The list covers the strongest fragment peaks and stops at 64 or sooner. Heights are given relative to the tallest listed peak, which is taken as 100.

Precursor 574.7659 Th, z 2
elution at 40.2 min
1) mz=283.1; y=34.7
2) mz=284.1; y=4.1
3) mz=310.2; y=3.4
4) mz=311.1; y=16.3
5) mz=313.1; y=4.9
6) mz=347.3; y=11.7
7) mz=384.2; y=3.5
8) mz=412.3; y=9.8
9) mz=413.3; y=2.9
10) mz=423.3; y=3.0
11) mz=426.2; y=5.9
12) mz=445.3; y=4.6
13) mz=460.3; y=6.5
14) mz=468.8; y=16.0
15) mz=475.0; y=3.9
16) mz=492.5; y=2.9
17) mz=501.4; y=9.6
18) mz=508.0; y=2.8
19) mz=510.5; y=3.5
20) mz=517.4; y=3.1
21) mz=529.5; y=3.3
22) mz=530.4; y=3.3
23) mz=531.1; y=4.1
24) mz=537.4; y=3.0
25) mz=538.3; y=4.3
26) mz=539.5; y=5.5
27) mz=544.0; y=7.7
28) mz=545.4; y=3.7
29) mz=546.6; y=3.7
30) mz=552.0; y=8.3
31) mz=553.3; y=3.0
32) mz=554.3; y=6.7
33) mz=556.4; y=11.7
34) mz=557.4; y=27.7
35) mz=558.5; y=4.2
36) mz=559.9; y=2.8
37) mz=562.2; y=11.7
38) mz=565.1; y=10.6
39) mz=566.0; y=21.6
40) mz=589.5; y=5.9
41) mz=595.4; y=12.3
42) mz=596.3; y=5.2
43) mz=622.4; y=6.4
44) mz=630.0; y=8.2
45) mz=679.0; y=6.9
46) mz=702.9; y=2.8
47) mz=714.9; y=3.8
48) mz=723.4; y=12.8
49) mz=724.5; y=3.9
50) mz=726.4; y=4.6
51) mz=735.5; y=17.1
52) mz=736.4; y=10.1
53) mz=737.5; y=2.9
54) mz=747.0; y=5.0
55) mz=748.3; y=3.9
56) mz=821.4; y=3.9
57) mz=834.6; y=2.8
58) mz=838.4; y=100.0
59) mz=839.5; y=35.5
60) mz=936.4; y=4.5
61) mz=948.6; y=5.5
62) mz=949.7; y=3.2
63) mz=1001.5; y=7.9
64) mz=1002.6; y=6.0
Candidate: FYDQGDIYK
Assignment confidence: almost certain, 99%
Modified residues: none
Monoisotopic mass: 1147.5186 Da
Precursor mass error: -1.2 ppm
Cleavages seen: 7 of 8
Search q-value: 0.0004
From protein: Methionine--tRNA ligase (metG, A0A1M5ZXV0)
Location: 114-122
Marked peaks: 310.2 (y(2)), 423.3 (y(3)), 538.3 (y(4)), 595.4 (y(5)), 723.4 (y(6)), 838.4 (y(7)), 1001.5 (y(8)), 501.4 (y(8)++), 311.1 (b(2)), 426.2 (b(3)), 554.3 (b(4)), 726.4 (b(6)), 283.1 (a(2)), 566.0 (prec-H2O++), 596.3 (y(5) iso1), 724.5 (y(6) iso1)

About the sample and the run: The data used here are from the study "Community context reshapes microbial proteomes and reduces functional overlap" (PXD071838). The protein sample was treated with trypsin for digestion. Ion dissociation was performed by CID. Low-resolution MS/MS; allow 0.5 m/z on fragment masses.